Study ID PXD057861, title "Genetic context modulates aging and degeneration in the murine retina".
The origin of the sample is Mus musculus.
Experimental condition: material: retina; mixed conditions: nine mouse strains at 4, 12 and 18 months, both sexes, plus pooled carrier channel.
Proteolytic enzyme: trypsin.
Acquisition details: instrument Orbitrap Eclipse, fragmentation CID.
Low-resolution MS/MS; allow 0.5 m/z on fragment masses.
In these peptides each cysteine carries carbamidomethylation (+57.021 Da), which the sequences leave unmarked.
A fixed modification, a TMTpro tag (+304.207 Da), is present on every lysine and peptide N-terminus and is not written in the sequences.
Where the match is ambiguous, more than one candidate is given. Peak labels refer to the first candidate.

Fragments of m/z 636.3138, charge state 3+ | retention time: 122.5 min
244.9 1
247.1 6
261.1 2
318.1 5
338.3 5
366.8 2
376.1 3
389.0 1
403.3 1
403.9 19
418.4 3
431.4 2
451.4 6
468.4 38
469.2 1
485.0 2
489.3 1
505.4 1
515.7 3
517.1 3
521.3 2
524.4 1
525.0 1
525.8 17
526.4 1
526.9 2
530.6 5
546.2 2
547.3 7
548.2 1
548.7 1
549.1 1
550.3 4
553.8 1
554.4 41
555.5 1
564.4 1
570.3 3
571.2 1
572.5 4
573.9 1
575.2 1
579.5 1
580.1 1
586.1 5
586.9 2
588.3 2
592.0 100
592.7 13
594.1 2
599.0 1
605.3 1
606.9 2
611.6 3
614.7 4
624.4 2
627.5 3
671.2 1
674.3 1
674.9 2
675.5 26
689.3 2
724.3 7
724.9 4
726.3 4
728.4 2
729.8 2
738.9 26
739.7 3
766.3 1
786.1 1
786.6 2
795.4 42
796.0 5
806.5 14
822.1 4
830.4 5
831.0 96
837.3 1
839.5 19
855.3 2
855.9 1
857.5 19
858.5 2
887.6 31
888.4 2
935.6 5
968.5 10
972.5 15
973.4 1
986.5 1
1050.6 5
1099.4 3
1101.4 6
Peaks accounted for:
247.1: y2 +LD
318.1: y3 +A
431.4: y4 +I
857.5: y8
972.5: y9 +D
1101.4: y10 +E
418.4: b1 +L
547.3: b2 +E
675.5: b3 +Q
806.5: b4 +M
403.9: b4 2+
935.6: b5 +E
468.4: b5 2+
1050.6: b6 +D
525.8: b6 2+
738.9: b10 2+
795.4: b11 2+ +I
831.0: b12 2+ +A
887.6: b13 2+ +L
627.5: y6-H2O
839.5: y8-H2O
548.2: b2 isotope
858.5: y8 isotope
973.4: y9 isotope
Possible sequences: {"LEQMEDPDDVIALD": 0.90}
Modifications: only the fixed ones; Theoretical neutral mass: 1905.9202 Da; Mass error: -0.3 ppm; Protein match: SUMO-activating enzyme subunit 2 (Uba2, Q9Z1F9); Protein positions: 625-638; Precursor neutral mass: 1905.920 Da